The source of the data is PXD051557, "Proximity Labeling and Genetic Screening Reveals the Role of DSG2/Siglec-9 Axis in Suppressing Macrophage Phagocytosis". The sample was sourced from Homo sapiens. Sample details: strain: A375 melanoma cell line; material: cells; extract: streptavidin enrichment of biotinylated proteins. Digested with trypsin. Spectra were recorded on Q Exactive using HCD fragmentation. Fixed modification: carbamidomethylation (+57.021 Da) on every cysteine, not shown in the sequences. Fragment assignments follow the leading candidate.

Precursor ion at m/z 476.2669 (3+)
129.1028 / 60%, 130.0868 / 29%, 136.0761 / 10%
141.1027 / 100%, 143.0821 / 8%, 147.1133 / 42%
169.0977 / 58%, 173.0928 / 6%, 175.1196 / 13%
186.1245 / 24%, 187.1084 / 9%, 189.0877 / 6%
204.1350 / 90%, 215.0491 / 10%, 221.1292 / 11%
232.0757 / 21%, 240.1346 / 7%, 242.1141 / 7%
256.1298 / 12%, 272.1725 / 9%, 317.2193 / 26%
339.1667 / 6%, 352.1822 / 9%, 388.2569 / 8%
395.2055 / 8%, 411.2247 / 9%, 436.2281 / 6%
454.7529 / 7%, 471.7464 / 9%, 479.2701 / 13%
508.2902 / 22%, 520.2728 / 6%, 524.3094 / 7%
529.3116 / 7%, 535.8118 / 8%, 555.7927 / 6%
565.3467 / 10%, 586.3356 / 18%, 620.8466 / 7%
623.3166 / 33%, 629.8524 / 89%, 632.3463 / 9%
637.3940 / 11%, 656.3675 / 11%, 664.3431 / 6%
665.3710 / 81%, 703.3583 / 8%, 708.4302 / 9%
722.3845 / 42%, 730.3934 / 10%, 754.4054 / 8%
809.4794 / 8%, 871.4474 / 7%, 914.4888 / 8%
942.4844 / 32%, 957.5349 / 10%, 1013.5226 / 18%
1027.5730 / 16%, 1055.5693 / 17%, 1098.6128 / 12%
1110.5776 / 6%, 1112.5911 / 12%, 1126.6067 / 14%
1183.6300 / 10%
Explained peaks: 147.1133 -> y1+, 204.1350 -> y2+, 317.2193 -> y3+, 388.2569 -> y4+, 730.3934 -> y7+, 957.5349 -> y9+, 479.2701 -> y9++, 535.8118 -> y10++, 586.3356 -> y11++, 629.8524 -> y12++, 665.3710 -> y13++, 169.0977 -> b2+, 256.1298 -> b3+, 454.7529 -> b9++, 520.2728 -> b10++, 1110.5776 -> b11+, 555.7927 -> b11++, 129.1028 -> y1-H2O+, 130.0868 -> y1-NH3+, 186.1245 -> y2-H2O+, 187.1084 -> y2-NH3+, 620.8466 -> y12-H2O++, 656.3675 -> y13-H2O++, 339.1667 -> b4-H2O+, 141.1027 -> a2+, 189.0877 -> internal ST
Best candidate: PASTIARPNMALGK - 0.99
Chemical formula: C61H107N19O18S | Monoisotopic mass: 1425.7762 Da | Precursor error: +1.9 ppm | Explained intensity: 61% | Backbone bonds with an ion: 11 of 13 | Species: Homo sapiens | Order taken from the database: A6-R7, P8-N9